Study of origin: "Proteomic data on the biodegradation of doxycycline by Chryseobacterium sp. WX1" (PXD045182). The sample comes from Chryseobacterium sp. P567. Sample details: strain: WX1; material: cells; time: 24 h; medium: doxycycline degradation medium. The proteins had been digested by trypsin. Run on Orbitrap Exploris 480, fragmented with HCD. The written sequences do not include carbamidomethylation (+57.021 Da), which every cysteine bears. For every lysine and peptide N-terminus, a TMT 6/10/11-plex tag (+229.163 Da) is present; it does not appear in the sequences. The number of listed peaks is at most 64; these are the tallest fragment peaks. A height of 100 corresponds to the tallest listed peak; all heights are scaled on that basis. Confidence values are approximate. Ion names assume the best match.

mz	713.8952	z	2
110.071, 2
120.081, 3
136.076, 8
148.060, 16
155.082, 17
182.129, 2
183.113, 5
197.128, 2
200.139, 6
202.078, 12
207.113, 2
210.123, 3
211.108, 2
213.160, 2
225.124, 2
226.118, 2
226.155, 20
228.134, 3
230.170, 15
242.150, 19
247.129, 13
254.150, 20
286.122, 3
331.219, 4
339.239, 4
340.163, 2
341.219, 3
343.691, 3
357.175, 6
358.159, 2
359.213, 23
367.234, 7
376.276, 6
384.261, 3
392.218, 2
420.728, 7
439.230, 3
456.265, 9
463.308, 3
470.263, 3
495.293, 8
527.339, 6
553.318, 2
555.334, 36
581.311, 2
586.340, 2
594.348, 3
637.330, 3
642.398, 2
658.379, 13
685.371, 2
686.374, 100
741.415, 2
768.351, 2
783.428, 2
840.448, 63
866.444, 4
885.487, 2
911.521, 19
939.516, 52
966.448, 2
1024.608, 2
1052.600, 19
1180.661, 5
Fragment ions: y1 (148.06), internal-PG (155.08), internal-PV (197.13), internal-QV-CO (200.14), internal-VL (213.16), internal-QV (228.13), cleaved tag (230.17), internal-LQ (242.15), y2 (247.13), internal-PGV (254.15), internal-MPG (286.12), a1 (331.22), internal-VLQ (341.22), y3-H2O (357.18), y3-NH3 (358.16), b1 (359.21), internal-PGVL (367.23), b2 (456.27), y4-H2O (470.26), internal-PGVLQ (495.29), a3 (527.34), b3 (555.33), internal-PVMPGV (581.31), a4 (658.38), b4 (686.37), y7 (741.42), b5 (783.43), b6 (840.45), a7 (911.52), b7 (939.52), a8 (1024.61), b8 (1052.60), b9 (1180.66)
What it could be: {"EPVMPGVLQVE": "confident"}
Chemical formula: C61[13C]4H108N13[15N]O19S
Precursor mass error: +1.3 ppm
Share of listed intensity explained: 81%
Bond coverage: 10 of 10
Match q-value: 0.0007
Cleavage: one end was not made by the enzyme